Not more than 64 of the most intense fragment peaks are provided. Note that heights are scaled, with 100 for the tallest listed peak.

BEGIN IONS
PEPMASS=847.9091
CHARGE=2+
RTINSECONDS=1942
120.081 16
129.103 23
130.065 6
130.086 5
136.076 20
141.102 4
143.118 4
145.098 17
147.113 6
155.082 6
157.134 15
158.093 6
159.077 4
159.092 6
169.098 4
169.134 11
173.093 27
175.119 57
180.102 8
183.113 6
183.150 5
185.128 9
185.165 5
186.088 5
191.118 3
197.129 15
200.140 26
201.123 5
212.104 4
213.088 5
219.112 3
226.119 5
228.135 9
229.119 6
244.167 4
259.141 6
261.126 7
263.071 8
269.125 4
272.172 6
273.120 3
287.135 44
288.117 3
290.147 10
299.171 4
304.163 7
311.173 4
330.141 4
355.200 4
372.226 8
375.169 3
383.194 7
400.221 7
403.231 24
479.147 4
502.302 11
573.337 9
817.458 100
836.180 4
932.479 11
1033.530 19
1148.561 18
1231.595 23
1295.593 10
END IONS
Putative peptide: TANIM[Oxidation]DTDPFAVLDR
Posterior probability: 0.99
Alternatives: none
Mods: oxidation on M5
Precursor error: +3.2 ppm
Intensity explained: 73%
Bonds covered: 12 of 14
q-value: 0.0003
From protein: Pyruvate, phosphate dikinase (ppdK, A0A0K2GF53)
Protein's organism: Nitrospira moscoviensis
Stretches of unproven order: T1-A2, P9-F10
Peaks accounted for:
mz,ion
120.081,imm F
145.098,a2
155.082,b2-H2O
158.093,y1-NH3
173.093,b2
175.119,y1
186.088,int AN
191.118,int FA-CO
200.140,int NI-CO
201.123,int LD-CO
213.088,int DP
219.112,int FA
228.135,int NI
229.119,int LD
259.141,a3
261.126,int IM[Oxidation]
263.071,int M[Oxidation]D
269.125,b3-H2O
273.120,y2-NH3
287.135,b3
290.147,y2
299.171,int ANI
372.226,a4
375.169,int NIM[Oxidation]
383.194,b4-NH3
400.221,b4
403.231,y3
479.147,int M[Oxidation]DTD
502.302,y4
573.337,y5
817.458,y7
932.479,y8
1033.530,y9
1148.561,y10
1231.595,y11-CH4SO
1295.593,y11

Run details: Source organism: Nitrospira moscoviensis. Recorded for this sample: strain: M-1; genome: NZ_CP011801.1; material: cells; medium: NOB mineral salts medium with nitrite; setting: membrane bioreactor, steady state; extract: membrane protein fraction (DDM solubilised). The proteins had been digested by trypsin. The instrument in this experiment was Q Exactive.